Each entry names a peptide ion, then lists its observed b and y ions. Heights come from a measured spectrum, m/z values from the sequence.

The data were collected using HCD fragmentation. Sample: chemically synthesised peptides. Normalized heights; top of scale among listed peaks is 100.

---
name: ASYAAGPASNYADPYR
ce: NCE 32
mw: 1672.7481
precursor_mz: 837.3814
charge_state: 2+
moz: [159.076, 175.119, 322.140, 338.182, 393.177, 435.235, 464.214, 521.235, 550.262, 577.267, 605.778, 621.299, 641.297, 689.325, 784.362, 898.405, 985.437, 1053.464, 1056.474, 1124.501, 1153.527, 1210.549, 1281.586, 1352.623, 1515.686]
rel: [2, 8, 22, 1, 14, 100, 3, 2, 6, 10, 5, 8, 1, 1, 8, 9, 17, 1, 6, 1, 46, 62, 33, 9, 1]
assignment: ["b2", "y1", "b3", "y2", "b4", "y3", "b5", "b6", "y4", "y10^2", "y11^2", "y5", "y12^2", "b8", "y6", "y7", "y8", "b11", "y9", "b12", "y10", "y11", "y12", "y13", "y14"]

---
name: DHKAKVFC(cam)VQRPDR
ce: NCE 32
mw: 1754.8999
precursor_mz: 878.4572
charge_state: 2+
moz: [175.119, 253.093, 381.188, 387.199, 452.225, 652.848, 688.367, 752.414, 791.401, 820.944]
rel: [41, 20, 7, 8, 10, 5, 4, 12, 6, 100]
assignment: ["y1", "b2", "b3", "y3", "b4", "y10^2", "y11^2", "y12^2", "b13^2", "y13^2"]

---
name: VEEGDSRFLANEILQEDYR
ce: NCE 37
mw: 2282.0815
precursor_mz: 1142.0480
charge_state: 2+
moz: [175.119, 229.118, 338.182, 358.161, 415.182, 453.209, 530.209, 582.252, 674.312, 710.310, 773.342, 823.394, 833.931, 877.447, 920.411, 936.479, 963.471, 1027.993, 1033.495, 1065.521, 1104.532, 1179.564, 1218.575, 1250.601, 1347.618, 1363.685, 1460.702, 1510.754, 1573.786, 1701.844, 1945.914]
rel: [17, 7, 100, 1, 1, 6, 1, 3, 2, 4, 4, 7, 1, 28, 2, 7, 4, 3, 2, 3, 2, 6, 2, 12, 9, 6, 2, 7, 2, 1, 8]
assignment: ["y1", "b2", "y2", "b3", "b4", "y3", "b5", "y4", "b12^2", "y5", "b7", "y6", "y13^2", "y14^2", "b8", "y7", "y16^2", "y17^2", "b9", "y8", "b10", "y9", "b11", "y10", "b12", "y11", "b13", "y12", "b14", "b15", "b17"]

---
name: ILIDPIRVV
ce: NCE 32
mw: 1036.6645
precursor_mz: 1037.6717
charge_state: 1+
moz: [227.175, 373.256, 455.286, 583.393, 821.524, 920.593]
rel: [2, 2, 2, 100, 3, 2]
assignment: ["b2", "y3", "b4", "y5", "b7", "b8"]

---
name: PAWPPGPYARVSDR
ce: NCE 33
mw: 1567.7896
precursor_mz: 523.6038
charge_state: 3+
moz: [169.097, 175.119, 352.196, 355.176, 377.178, 510.765, 559.291, 607.817, 700.857, 703.356, 736.376, 1020.522]
rel: [23, 36, 2, 9, 2, 7, 49, 100, 21, 2, 14, 2]
assignment: ["b2", "y1", "y6^2", "b3", "y3", "y9^2", "y10^2", "y11^2", "y12^2", "b7", "y13^2", "y9"]

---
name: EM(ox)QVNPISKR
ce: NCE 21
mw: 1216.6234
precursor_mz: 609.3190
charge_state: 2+
moz: [175.119, 277.085, 390.246, 405.144, 471.280, 504.212, 544.798, 618.255, 714.426, 813.494, 828.392, 941.553]
rel: [25, 28, 27, 28, 32, 28, 65, 28, 100, 33, 11, 53]
assignment: ["y1", "b2", "y3", "b3", "y8^2", "b4", "y9^2", "b5", "y6", "y7", "b7", "y8"]

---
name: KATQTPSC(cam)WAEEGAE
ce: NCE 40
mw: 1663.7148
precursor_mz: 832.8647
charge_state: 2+
moz: [148.060, 200.139, 219.098, 301.187, 530.293, 714.378, 874.409, 1060.488, 1131.525]
rel: [100, 17, 36, 10, 18, 10, 38, 8, 6]
assignment: ["y1", "b2", "y2", "b3", "b5", "b7", "b8", "b9", "b10"]

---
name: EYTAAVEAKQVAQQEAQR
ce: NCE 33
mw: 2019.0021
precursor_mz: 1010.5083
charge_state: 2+
moz: [175.119, 293.113, 303.178, 374.215, 394.161, 465.198, 503.257, 536.235, 593.320, 628.839, 631.316, 631.325, 635.304, 693.360, 742.894, 759.374, 759.383, 764.346, 778.413, 813.932, 830.411, 835.383, 864.455, 929.480, 945.987, 963.478, 1057.538, 1091.537, 1185.633, 1190.605, 1256.671, 1385.713, 1484.782, 1555.819, 1626.856]
rel: [19, 19, 8, 22, 19, 16, 16, 41, 3, 5, 19, 19, 20, 14, 14, 29, 29, 5, 20, 11, 73, 11, 24, 64, 5, 3, 100, 13, 67, 5, 74, 85, 41, 17, 4]
assignment: ["y1", "b2", "y2", "y3", "b3", "b4", "y4", "b5", "y10^2", "y11^2", "y5", "b12^2", "b6", "y12^2", "y13^2", "y6", "b14^2", "b7", "y14^2", "y15^2", "y7", "b8", "y16^2", "y8", "y17^2", "b9", "y9", "b10", "y10", "b11", "y11", "y12", "y13", "y14", "y15"]

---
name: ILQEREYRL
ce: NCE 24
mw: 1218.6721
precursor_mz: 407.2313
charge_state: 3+
moz: [132.102, 227.175, 288.203, 320.692, 355.234, 368.709, 433.230, 451.266, 497.259, 544.796, 553.801, 580.309]
rel: [1, 5, 1, 1, 1, 1, 5, 2, 88, 1, 100, 1]
assignment: ["y1", "b2", "y2", "b5^2", "b3", "y5^2", "y6^2", "y3", "y7^2", "b8^2", "y8^2", "y4"]

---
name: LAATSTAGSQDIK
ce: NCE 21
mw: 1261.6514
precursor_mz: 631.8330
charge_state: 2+
moz: [147.113, 185.128, 256.166, 260.197, 357.213, 375.224, 444.245, 453.730, 503.282, 504.254, 539.772, 545.293, 575.291, 590.314, 616.330, 647.336, 673.352, 718.373, 819.421, 888.442, 906.453, 1003.469, 1007.500, 1078.537, 1116.553, 1149.575]
rel: [21, 80, 54, 20, 54, 10, 16, 5, 8, 9, 59, 18, 12, 18, 27, 100, 5, 62, 58, 5, 93, 11, 56, 57, 10, 10]
assignment: ["y1", "b2", "b3", "y2", "b4", "y3", "b5", "y9^2", "y4", "y10^2", "y11^2", "b6", "y12^2", "y5", "b7", "y6", "b8", "y7", "y8", "b10", "y9", "b11", "y10", "y11", "b12", "y12"]